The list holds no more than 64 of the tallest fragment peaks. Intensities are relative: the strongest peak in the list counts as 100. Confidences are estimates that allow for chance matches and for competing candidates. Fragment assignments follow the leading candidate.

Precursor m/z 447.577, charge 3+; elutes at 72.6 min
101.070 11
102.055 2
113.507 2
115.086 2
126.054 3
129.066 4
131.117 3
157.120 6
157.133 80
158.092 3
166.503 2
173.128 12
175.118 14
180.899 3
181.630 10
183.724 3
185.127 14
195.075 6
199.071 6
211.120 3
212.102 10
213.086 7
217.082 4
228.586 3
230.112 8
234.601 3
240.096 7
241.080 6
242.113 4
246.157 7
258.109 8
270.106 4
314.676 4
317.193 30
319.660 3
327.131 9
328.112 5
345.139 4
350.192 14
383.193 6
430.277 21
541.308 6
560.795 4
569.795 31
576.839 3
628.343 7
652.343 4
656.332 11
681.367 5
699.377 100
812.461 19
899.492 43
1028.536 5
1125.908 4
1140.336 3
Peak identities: 175.12 is y1, 246.16 is y2, 317.19 is y3, 430.28 is y4, 541.31 is y5, 628.34 is y6, 314.68 is y6(2+), 699.38 is y7, 350.19 is y7(2+), 812.46 is y8, 899.49 is y9, 1028.54 is y10, 185.13 is b2, 158.09 is y1-17, 681.37 is y7-18, 569.80 is y11-18(2+), 157.13 is a2, 199.07 is internal SE[-18.0106], 217.08 is internal ES, 230.11 is internal QE-28, 240.10 is internal QE-18, 258.11 is internal QE, 270.11 is internal ASE[-18.0106], 327.13 is internal QES-18, 345.14 is internal QES, 383.19 is internal LASE[-18.0106], 101.07 is immonium Q, 102.06 is immonium E
Plausible peptides: {"ALQESLASE[-18.0106]LAAR": "likely", "ALQESLAS[-18.0106]ELAAR": "long shot"}
Too few site-determining ions to place the modification firmly.
Measured neutral mass: 1339.709 Da

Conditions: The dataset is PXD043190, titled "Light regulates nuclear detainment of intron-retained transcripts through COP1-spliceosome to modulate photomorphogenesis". Organism(s): Arabidopsis thaliana. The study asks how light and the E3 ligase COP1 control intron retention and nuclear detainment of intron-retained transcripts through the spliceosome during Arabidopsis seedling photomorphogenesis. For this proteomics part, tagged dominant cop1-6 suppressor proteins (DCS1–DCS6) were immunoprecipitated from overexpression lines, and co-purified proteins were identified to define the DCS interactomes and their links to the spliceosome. Recorded for this sample: genotype: DCS2 overexpression (YFP tag); treatment: immunoprecipitation bait DCS2 (YFP tag). Digestion of the proteins employed trypsin. The instrument in this experiment was Orbitrap Fusion; ions were fragmented by HCD.